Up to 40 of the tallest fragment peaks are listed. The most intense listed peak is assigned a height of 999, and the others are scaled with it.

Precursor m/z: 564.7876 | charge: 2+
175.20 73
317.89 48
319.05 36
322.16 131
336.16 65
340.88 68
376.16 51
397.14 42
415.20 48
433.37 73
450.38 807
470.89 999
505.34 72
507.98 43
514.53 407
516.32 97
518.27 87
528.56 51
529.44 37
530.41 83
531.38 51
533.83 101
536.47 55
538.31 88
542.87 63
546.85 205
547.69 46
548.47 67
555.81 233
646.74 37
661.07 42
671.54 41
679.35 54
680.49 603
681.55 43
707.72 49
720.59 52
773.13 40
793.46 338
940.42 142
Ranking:
  TSFLDDKFR	almost certain, 99%
Chemical formula: C51H77N13O16
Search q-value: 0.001
Stretches of unproven order: none
Peak labels:
175.20	y1
322.16	y2
336.16	b3
340.88	y5++
433.37	y3-NH3
450.38	y3
470.89	y7++
514.53	y8++
555.81	parent-H2O++
679.35	b6
680.49	y5
681.55	y5 13C
793.46	y6
940.42	y7

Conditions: Sample species: Oryza sativa. Tryptic digests of cultured rice cell proteins, optionally fractionated by SCX or IEF; nanoLC-MS/MS on an LTQ Orbitrap hybrid ion trap-orbitrap. Proteins were proteolysed with trypsin. The instrument was LTQ Orbitrap. Fragments were measured at unit resolution, so match them within 0.5 m/z.